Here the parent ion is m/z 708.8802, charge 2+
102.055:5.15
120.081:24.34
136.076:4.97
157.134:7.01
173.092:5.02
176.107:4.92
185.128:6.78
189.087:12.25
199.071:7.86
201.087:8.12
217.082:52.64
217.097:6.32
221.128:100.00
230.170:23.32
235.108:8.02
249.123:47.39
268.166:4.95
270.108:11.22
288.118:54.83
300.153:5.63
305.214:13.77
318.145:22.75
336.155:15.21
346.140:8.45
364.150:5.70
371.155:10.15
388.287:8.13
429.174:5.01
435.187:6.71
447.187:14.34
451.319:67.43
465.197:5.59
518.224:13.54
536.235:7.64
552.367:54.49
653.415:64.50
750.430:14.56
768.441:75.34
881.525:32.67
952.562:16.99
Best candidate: TFSEALDTTK[TMTpro] [firm]
Formula: C56[13C]7H102N12[15N]2O22
Precursor mass error: -0.7 ppm
Explained intensity: 93%
Fragment annotation:
102.055:5.15 <immonium E>
120.081:24.34 <immonium F>
136.076:4.97 <none>
157.134:7.01 <internal AL-CO>
173.092:5.02 <internal EA-CO>
176.107:4.92 <none>
185.128:6.78 <internal AL>
189.087:12.25 <internal SE-CO>
199.071:7.86 <internal SE-H2O>
201.087:8.12 <internal EA>
217.082:52.64 <internal SE>
217.097:6.32 <internal FS-H2O>
221.128:100.00 <a2>
230.170:23.32 <none>
235.108:8.02 <internal FS>
249.123:47.39 <b2>
268.166:4.95 <none>
270.108:11.22 <internal SEA-H2O>
288.118:54.83 <internal SEA>
300.153:5.63 <internal ALD>
305.214:13.77 <cleaved tag>
318.145:22.75 <b3-H2O>
336.155:15.21 <b3>
346.140:8.45 <internal FSE-H2O>
364.150:5.70 <internal FSE>
371.155:10.15 <none>
388.287:8.13 <none>
429.174:5.01 <none>
435.187:6.71 <internal FSEA>
447.187:14.34 <b4-H2O>
451.319:67.43 <y1>
465.197:5.59 <b4>
518.224:13.54 <b5-H2O>
536.235:7.64 <b5>
552.367:54.49 <y2>
653.415:64.50 <y3>
750.430:14.56 <y4-H2O>
768.441:75.34 <y4>
881.525:32.67 <y5>
952.562:16.99 <y6>

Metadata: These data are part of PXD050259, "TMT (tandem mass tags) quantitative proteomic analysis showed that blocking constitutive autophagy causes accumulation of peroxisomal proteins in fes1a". Sample origin: Arabidopsis thaliana. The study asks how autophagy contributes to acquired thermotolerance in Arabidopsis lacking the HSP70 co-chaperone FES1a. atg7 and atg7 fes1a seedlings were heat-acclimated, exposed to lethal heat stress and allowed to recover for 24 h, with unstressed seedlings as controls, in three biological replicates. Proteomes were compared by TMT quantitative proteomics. Recorded for this sample: material: seedlings; medium: MS solid medium. Proteins were subjected to digestion with trypsin. Which instrument and fragmentation? Q Exactive HF and HCD.